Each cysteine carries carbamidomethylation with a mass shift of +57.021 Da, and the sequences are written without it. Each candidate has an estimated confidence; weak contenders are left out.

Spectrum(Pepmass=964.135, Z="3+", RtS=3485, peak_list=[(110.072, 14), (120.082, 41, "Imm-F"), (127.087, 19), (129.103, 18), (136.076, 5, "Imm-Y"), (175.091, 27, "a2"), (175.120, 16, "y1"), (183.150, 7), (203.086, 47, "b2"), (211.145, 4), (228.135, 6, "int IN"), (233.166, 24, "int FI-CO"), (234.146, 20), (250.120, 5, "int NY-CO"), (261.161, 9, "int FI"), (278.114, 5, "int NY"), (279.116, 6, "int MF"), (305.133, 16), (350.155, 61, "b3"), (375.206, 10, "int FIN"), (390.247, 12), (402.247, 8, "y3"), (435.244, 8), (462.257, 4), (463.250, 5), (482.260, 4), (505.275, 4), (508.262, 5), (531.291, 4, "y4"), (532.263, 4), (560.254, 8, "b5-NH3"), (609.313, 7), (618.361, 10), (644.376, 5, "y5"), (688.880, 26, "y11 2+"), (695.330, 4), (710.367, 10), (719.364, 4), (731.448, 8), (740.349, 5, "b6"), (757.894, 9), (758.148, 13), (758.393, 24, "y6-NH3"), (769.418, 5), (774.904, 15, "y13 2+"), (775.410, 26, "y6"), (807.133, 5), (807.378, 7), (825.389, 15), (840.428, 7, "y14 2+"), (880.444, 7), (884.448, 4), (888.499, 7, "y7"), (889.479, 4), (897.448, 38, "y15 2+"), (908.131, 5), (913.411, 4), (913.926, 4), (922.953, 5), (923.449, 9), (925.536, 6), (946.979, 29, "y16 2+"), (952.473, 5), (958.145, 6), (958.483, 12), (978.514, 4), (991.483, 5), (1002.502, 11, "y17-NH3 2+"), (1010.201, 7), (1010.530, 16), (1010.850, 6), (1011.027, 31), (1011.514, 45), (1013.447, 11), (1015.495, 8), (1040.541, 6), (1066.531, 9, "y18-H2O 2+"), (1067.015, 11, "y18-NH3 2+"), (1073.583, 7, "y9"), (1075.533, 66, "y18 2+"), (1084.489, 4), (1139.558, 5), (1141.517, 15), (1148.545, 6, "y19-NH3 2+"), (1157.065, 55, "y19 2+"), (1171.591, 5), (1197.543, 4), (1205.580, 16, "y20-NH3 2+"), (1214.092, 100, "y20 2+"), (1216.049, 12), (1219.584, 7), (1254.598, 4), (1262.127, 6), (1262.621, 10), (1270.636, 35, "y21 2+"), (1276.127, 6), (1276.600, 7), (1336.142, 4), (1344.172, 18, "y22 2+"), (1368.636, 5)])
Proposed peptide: AMFINYEQVNMGDRFGQIMIENLR as its M+1 isotope, probability 90%
Modifications: none
Molecular formula: C126H197N35O37S3
Calculated mass: 2888.3772 Da
Cleavages seen: 17 of 23
Source protein: Leucine carboxyl methyltransferase 1 (LCMT1, Q9UIC8)
Taxon: Homo sapiens
Stretches of unproven order: A1-M2, E7-Q8, G12-D13, R14-F15, G16-Q17, N22-L23

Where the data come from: Taxonomy: Homo sapiens. Proteolytic enzyme: trypsin. The fragmentation method was HCD.